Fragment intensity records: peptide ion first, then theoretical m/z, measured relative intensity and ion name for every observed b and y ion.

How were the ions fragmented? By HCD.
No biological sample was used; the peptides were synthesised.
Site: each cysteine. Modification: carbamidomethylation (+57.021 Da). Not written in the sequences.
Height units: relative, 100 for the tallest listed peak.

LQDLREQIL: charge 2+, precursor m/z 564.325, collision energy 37
132.102, 24 (y1) / 242.150, 27 (b2) / 245.186, 8 (y2) / 357.177, 10 (b3) / 658.388, 13 (y5) / 755.405, 23 (b6) / 771.472, 56 (y6) / 883.463, 58 (b7)
886.499, 100 (y7) / 996.547, 7 (b8) / 1014.558, 28 (y8)

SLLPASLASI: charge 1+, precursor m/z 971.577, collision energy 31
201.123, 36 (b2) / 219.134, 8 (y2) / 290.171, 6 (y3) / 314.207, 21 (b3) / 403.255, 3 (y4) / 411.260, 7 (b4) / 482.297, 13 (b5) / 490.287, 6 (y5)
569.329, 27 (b6) / 658.377, 100 (y7) / 682.413, 12 (b7) / 753.451, 13 (b8) / 771.461, 11 (y8) / 840.483, 4 (b9)

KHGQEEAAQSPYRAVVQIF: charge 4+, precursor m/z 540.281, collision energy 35
166.086, 100 (y1) / 266.161, 8 (b2) / 279.170, 15 (y2) / 323.183, 1 (b3) / 355.167, 4 (b6++) / 390.685, 13 (b7++) / 426.204, 14 (b8++) / 451.241, 3 (b4)
490.233, 15 (b9++) / 494.908, 7 (b13+++) / 518.587, 22 (b14+++) / 533.749, 10 (b10++) / 551.609, 4 (b15+++) / 580.284, 3 (b5) / 709.326, 3 (b6) / 741.858, 2 (b13++)
777.376, 23 (b14++) / 780.363, 6 (b7) / 826.911, 44 (b15++) / 851.401, 8 (b8) / 876.445, 39 (b16++) / 940.474, 16 (b17++) / 979.459, 3 (b9) / 1066.491, 2 (b10)

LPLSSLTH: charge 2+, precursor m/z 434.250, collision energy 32
156.077, 81 (y1) / 211.144, 48 (b2) / 257.124, 44 (y2) / 370.208, 9 (y3) / 377.708, 92 (y7++) / 457.241, 15 (y4) / 498.292, 6 (b5) / 544.273, 100 (y5)
657.357, 63 (y6) / 754.409, 22 (y7)

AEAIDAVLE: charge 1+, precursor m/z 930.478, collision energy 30
201.087, 32 (b2) / 261.145, 19 (y2) / 272.124, 100 (b3) / 385.208, 24 (b4) / 500.235, 33 (b5) / 571.272, 69 (b6) / 670.341, 37 (b7) / 783.425, 4 (b8)

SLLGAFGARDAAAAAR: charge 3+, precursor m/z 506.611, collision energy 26
201.123, 19 (b2) / 314.207, 3 (b3) / 465.249, 7 (y10++) / 538.783, 13 (y11++) / 574.302, 10 (y12++) / 602.813, 78 (y13++) / 659.355, 100 (y14++)

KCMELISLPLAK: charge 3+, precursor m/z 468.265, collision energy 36
147.113, 8 (y1) / 214.647, 6 (y4++) / 218.150, 37 (y2) / 289.133, 5 (b2) / 331.234, 11 (y3) / 420.173, 7 (b3) / 428.287, 100 (y4) / 541.371, 9 (y5)
549.216, 22 (b4) / 628.403, 47 (y6) / 662.300, 39 (b5) / 741.487, 6 (y7) / 775.384, 3 (b6) / 862.416, 2 (b7)

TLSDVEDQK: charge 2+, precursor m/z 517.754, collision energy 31
147.113, 9 (y1) / 215.139, 31 (b2) / 275.171, 14 (y2) / 302.171, 2 (b3) / 390.198, 7 (y3) / 519.241, 8 (y4) / 618.309, 17 (y5) / 733.336, 12 (y6)
820.368, 100 (y7) / 933.452, 4 (y8)

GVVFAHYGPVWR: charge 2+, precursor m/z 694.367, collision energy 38
157.097, 24 (b2) / 175.119, 40 (y1) / 256.166, 45 (b3) / 361.198, 8 (y2) / 403.234, 3 (b4) / 457.735, 25 (y7++) / 493.254, 2 (y8++) / 557.319, 18 (y4)
566.788, 6 (y9++) / 611.330, 7 (b6) / 614.341, 83 (y5) / 777.404, 100 (y6) / 914.463, 63 (y7) / 985.500, 53 (y8) / 1132.569, 41 (y9) / 1231.637, 8 (y10)

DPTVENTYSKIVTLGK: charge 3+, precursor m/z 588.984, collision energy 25
147.113, 5 (y1) / 204.134, 4 (y2) / 213.087, 22 (b2) / 314.135, 20 (b3) / 413.203, 5 (b4) / 418.266, 5 (y4) / 423.276, 3 (y8++) / 504.808, 2 (y9++)
517.334, 5 (y5) / 542.246, 2 (b5) / 555.332, 4 (y10++) / 612.353, 16 (y11++) / 630.419, 5 (y6) / 676.875, 100 (y12++) / 724.867, 3 (b13++) / 726.409, 70 (y13++)
776.933, 86 (y14++) / 825.459, 3 (y15++) / 845.545, 4 (y8)